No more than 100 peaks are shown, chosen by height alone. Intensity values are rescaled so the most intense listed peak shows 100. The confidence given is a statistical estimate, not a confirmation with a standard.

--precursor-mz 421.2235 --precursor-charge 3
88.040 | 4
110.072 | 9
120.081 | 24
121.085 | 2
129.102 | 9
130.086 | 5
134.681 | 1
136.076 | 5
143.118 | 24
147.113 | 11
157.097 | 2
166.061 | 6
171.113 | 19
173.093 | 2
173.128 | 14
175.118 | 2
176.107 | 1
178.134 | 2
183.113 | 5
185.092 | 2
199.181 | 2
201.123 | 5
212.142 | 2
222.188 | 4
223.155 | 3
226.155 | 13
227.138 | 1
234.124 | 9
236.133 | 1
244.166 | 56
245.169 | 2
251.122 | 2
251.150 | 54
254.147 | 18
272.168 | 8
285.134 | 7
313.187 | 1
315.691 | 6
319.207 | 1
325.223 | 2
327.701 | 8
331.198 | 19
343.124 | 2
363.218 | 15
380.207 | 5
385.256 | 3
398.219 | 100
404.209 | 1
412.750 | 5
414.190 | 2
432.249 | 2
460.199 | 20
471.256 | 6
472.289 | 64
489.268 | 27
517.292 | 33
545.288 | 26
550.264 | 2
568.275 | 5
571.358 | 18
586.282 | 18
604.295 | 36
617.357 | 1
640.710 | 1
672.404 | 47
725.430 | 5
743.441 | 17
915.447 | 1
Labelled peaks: {"147.113": "y1", "244.166": "y2", "331.198": "y3", "432.249": "y4", "489.268": "y5", "604.295": "y6", "251.150": "b2", "398.219": "b3", "545.288": "b4", "129.102": "y1-H2O", "130.086": "y1-NH3", "226.155": "y2-H2O", "227.138": "y2-NH3", "313.187": "y3-H2O", "157.097": "y3-H2O++", "471.256": "y5-H2O", "236.133": "y5-H2O++", "586.282": "y6-H2O", "380.207": "b3-H2O", "223.155": "a2", "517.292": "a4", "185.092": "internal-SP", "285.134": "internal-HF", "88.040": "immonium D", "110.072": "immonium H", "120.081": "immonium F", "121.085": "immonium F isotope", "245.169": "y2 isotope"}
Peptide call: LHFFIDGTSPK
Probability correct: 0.99
Modifications: none
Chemical formula: C60H88N14O16
Precursor error: -1.3 ppm
Protein: GOLD domain-containing protein (SMACR_06179, A0A8S8ZTM1)
Observed mass: 1260.649 Da
Order not shown by the fragments: L1-H2

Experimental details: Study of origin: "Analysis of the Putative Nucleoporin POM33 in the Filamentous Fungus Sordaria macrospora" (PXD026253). The sample under study is from Sordaria macrospora. Experimental condition: material: mycelium; medium: biomalt maize medium (BMM), liquid; time: 3 days growth; extract: anti-TagRFP-T pulldown, in-gel tryptic digest. The digest was prepared with trypsin. Instrument used: Q Exactive HF. Fragment peaks have been charge-reduced to 1+ wherever their charge could be determined.